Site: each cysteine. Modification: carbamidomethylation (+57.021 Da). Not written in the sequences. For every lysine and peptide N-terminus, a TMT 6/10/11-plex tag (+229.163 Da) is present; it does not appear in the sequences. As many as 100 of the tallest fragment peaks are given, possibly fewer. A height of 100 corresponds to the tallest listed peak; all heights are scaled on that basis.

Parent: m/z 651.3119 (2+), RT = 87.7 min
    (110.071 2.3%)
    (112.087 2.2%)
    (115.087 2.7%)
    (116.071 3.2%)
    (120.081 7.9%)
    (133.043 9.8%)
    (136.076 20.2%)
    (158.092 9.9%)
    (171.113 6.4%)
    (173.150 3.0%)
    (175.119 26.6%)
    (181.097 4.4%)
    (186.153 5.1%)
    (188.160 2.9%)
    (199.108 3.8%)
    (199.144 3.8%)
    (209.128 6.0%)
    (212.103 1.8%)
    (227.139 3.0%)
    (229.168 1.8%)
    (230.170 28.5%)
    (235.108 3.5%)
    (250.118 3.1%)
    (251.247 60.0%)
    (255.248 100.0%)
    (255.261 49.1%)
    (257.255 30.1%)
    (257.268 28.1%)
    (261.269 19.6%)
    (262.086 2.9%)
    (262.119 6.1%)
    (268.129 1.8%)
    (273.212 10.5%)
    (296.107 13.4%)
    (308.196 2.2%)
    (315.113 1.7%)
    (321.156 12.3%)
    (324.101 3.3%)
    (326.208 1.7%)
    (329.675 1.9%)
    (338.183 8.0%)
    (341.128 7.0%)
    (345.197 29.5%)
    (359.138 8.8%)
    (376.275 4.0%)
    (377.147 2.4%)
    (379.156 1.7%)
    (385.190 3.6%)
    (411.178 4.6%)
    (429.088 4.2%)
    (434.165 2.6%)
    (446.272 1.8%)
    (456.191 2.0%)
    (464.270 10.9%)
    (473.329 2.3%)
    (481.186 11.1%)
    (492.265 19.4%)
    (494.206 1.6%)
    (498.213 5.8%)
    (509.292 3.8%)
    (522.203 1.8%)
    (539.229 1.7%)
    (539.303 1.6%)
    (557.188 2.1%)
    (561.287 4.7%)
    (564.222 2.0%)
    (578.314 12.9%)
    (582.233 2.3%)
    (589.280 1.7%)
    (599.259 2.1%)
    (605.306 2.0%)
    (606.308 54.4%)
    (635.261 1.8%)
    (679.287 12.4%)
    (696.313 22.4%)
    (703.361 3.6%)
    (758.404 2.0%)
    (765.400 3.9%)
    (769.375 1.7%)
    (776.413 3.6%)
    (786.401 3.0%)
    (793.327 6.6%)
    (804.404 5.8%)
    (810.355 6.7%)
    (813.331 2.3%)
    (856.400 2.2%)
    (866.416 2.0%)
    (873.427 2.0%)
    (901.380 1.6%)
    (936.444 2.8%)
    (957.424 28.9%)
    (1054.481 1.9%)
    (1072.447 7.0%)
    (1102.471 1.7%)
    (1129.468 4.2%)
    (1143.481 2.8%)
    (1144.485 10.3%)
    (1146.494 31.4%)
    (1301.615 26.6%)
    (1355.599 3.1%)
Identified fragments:
175.12	y1 +R
338.18	y2 +Y
498.21	y3 +C
599.26	y4 +T
696.31	y5 +P
810.36	y6 +N
957.42	y7 +F
345.20	b1 +D
492.27	b2 +F
606.31	b3 +N
703.36	b4 +P
804.40	b5 +T
158.09	y1-NH3
321.16	y2-NH3
481.19	y3-NH3
582.23	y4-NH3
679.29	y5-NH3
793.33	y6-NH3
589.28	b3-NH3
786.40	b5-H2O
464.27	a2
578.31	a3
776.41	a5
1301.62	precursor
341.13	internal-PTC-H2O
359.14	internal-PTC
522.20	internal-PTCY
112.09	R-NH3 immonium
120.08	F immonium
133.04	C(cam) immonium
136.08	Y immonium
230.17	whole tag
Potential peptides: {"DFNPTCYR": "99%"}
Modified residues: only the fixed ones; Elemental formula: C54[13C]4H85N14[15N]O17S; Mass error: +1.5 ppm; Precursor neutral mass: 1300.609 Da; Order not shown by the fragments: none

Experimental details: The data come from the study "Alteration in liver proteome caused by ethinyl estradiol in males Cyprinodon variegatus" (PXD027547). Taxon: Cyprinodon variegatus. Conditions of this sample: run type: fraction series; material: liver; sex: male; TMT mix: 5 ethinyl estradiol 100 ng/L pools and 5 solvent control (DMSO) pools; time: 7 days exposure. Proteins were cut into peptides with trypsin. Instrument: LTQ Orbitrap Elite.